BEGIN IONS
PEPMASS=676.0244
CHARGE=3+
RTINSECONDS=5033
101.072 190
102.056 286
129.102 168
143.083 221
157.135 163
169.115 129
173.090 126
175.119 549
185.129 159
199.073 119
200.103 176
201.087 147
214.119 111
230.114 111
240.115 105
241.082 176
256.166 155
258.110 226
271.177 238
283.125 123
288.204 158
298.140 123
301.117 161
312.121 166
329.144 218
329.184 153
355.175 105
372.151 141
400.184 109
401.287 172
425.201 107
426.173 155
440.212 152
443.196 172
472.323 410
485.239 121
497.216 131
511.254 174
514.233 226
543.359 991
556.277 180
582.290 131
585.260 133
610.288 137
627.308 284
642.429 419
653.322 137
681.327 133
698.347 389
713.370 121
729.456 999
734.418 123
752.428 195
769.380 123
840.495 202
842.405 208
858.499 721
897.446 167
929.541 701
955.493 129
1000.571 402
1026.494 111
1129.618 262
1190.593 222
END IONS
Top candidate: LADGQAAAAQEAAESVAAILR 0.99
Mods: none | Intensity explained: 74% | Bond coverage: 17 of 20 | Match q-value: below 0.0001 | Protein: Universal stress protein UspA and related nucleotide-binding proteins (Cgl1407, Q8NQM7) | Location: 65-85 | Taxon: Corynebacterium glutamicum | Order not fixed by the main ion series: L1-A2, D3-Q5
Peak identities:
Imm-Q 101.072
Imm-E 102.056
internal-AA 143.083
a2 157.135
internal-EA-CO 173.090
y1 175.119
b2 185.129
internal-QA 200.103
internal-EA 201.087
internal-AAA 214.119
internal-QE-CO 230.114
internal-AAI 256.166
internal-QE 258.110
y2-NH3 271.177
y2 288.204
internal-DGQ 301.117
internal-AQE 329.144
internal-SVAA 329.184
internal-ADGQ 372.151
internal-AAQE 400.184
y3 401.287
y4 472.323
b5 485.239
y5 543.359
b6 556.277
b7-NH3 610.288
b7 627.308
y6 642.429
b8-NH3 681.327
b8 698.347
y7 729.456
b9 769.380
y8-H2O 840.495
y8 858.499
b10 897.446
y9 929.541
y10 1000.571
b11 1026.494
y11 1129.618

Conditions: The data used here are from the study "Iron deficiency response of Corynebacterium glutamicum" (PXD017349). Species: Corynebacterium glutamicum ATCC 13032. Sample conditions: strain: ATCC 13032; genotype: wild type; material: cells; medium: glucose minimal medium; time: late exponential phase; treatment: regular iron; dose: 36 µM iron. The peptides result from digestion with trypsin. The data come from TripleTOF 6600.